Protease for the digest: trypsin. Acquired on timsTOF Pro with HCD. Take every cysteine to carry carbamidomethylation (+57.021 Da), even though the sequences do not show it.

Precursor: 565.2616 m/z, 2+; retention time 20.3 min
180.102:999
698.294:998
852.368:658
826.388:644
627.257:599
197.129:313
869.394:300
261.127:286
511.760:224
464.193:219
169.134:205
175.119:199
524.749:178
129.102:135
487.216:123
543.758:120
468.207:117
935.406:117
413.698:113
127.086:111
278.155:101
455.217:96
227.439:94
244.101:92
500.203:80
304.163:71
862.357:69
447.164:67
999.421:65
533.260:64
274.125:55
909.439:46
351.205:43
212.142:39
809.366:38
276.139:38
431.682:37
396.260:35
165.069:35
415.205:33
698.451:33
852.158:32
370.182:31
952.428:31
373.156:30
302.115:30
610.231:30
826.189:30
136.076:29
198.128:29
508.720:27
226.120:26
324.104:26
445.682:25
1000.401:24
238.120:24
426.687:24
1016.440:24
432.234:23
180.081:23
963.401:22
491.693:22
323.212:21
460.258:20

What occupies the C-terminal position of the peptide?
R (arginine).

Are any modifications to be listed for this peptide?
Yes. On the peptide: oxidation on M2 and carbamylation on K3.

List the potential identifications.
1. LM[+15.9949]K[+43.0058]AYCER 90%

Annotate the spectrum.
136.076 is immonium Y; 175.119 is y1; 197.129 is b2-CH4SO; 261.127 is b2; 304.163 is y2; 324.104 is internal YC; 415.205 is b3-NH3; 426.687 is y6-NH3²⁺; 447.164 is y3-NH3; 464.193 is y3; 500.203 is y7-NH3²⁺; 508.720 is y7²⁺; 533.260 is p-CH4SO²⁺; 610.231 is y4-NH3; 627.257 is y4; 698.294 is y5; 852.368 is y6-NH3; 869.394 is y6; 952.428 is y7-CH4SO; 1016.440 is y7

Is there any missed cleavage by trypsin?
No.

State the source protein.
Small ubiquitin-related modifier 3 (SUMO3, P55854), residues 42 to 49; it is shared, with other genes numbering 1.